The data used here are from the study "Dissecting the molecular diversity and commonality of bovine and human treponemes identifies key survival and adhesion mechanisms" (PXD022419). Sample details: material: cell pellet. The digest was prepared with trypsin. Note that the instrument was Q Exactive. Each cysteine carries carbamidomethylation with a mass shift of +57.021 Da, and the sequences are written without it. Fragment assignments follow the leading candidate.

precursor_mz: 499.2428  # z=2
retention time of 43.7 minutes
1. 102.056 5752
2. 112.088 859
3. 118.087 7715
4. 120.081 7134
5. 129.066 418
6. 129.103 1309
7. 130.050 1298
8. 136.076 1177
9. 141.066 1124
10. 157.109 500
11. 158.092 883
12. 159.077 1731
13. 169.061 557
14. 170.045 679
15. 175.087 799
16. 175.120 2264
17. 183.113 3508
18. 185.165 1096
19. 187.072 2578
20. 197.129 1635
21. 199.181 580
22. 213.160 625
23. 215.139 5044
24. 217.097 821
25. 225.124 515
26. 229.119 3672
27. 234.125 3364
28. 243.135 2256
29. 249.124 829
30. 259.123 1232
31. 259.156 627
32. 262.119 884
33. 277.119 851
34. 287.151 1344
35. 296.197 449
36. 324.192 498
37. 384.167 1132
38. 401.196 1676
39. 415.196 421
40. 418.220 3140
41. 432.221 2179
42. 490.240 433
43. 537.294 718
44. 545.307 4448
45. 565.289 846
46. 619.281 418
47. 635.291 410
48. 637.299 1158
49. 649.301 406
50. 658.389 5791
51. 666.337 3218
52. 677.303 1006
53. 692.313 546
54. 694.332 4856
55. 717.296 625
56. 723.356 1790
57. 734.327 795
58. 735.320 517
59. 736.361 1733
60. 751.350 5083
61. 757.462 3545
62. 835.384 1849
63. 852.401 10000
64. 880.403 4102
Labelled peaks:
mz,ion
118.087,y1
736.361,y6
262.119,b2
418.220,b3
565.289,b4
694.332,b5
751.350,b6
880.403,b7
229.119,y2-18
401.196,b3-17
677.303,b5-17
734.327,b6-17
234.125,a2
537.294,a4
666.337,a5
723.356,a6
852.401,a7
490.240,p-18^2
102.056,Imm-E
112.088,Imm-R-17
120.081,Imm-F
Ranked matches:
  NFRFEGEV (confident, 99%)
Modified residues: none
Formula: C45H64N12O14
Error: +4.6 ppm
Protein: Oligopeptide/dipeptide ABC transporter, ATP-binding protein domain (HMPREF9195_01697, A0AA87TFU5)
Order not shown by the fragments: N1-F2